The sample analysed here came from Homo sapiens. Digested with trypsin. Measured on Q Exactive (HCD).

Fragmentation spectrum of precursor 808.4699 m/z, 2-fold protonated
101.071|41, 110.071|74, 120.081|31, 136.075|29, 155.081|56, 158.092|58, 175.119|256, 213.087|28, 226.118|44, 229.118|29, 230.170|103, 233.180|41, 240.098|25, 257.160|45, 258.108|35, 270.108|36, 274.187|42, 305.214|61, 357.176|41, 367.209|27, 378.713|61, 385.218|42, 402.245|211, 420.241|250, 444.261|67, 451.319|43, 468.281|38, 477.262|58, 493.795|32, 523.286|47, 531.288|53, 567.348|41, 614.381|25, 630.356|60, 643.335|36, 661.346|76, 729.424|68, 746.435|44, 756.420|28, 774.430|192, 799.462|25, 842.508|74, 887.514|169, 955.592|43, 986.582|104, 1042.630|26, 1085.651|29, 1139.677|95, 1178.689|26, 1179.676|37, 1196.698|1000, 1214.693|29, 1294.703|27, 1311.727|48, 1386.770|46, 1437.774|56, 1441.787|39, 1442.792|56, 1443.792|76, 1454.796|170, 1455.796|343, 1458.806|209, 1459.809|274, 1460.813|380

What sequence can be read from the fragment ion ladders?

The 2+ precursor ion, m/z 808.4699, has neutral mass 1614.925 Da.

y series from the C-terminal end, starting value H2O + H+ (19.018):
y1 175.119: +156.101 = R
y2 274.187: +99.068 = V
y3 402.245: +128.058 = Q
y4 531.288: +129.043 = E
y5 630.356: +99.068 = V
y6 729.424: +99.068 = V
y7 842.508: +113.084 = L/I
y8 955.592: +113.084 = L/I
y9 1042.630: +87.038 = S
y10 1139.677: +97.047 = P
y11 1196.698: +57.021 = G
Last y ion to whole peptide (MH+): 419.23 = D with the terminal +304.21

b series, reading in from the N-terminus, initial value a proton (1.007):
b1 420.241: +419.234 = D with the terminal +304.21
b2 477.262: +57.021 = G
b4 661.346: +184.084 = a mass that would fit P + S
b5 774.430: +113.084 = L/I
b6 887.514: +113.084 = L/I
b7 986.582: +99.068 = V
b8 1085.651: +99.069 = V
b9 1214.693: +129.042 = E
From the last b ion to the whole peptide (MH+, less water): 383.23 = a gap that this step does not resolve

The matched peptide is [TMTpro]-DGPSLLVVEQVR, calculated mass 1614.927 Da. The steps do not tell L from I, so the letters chosen there are not shown by the ladders.

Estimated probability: 0.99
Annotation: 101.071: Q immonium, 155.081: GP internal, 158.092: y1-NH3, 175.119: y1, 229.118: VE internal, 240.098: EQ-H2O internal, 257.160: y2-NH3, 258.108: EQ internal, 274.187: y2, 305.214: tag ion, 357.176: VEQ internal, 385.218: y3-NH3, 402.245: y3, 420.241: b1, 477.262: b2, 531.288: y4, 630.356: y5, 643.335: b4-H2O, 661.346: b4, 729.424: y6, 746.435: a5, 756.420: b5-H2O, 774.430: b5, 799.462: p-H2O++, 842.508: y7, 887.514: b6, 955.592: y8, 986.582: b7, 1042.630: y9, 1085.651: b8, 1139.677: y10, 1178.689: y11-H2O, 1179.676: y11-NH3, 1196.698: y11, 1214.693: b9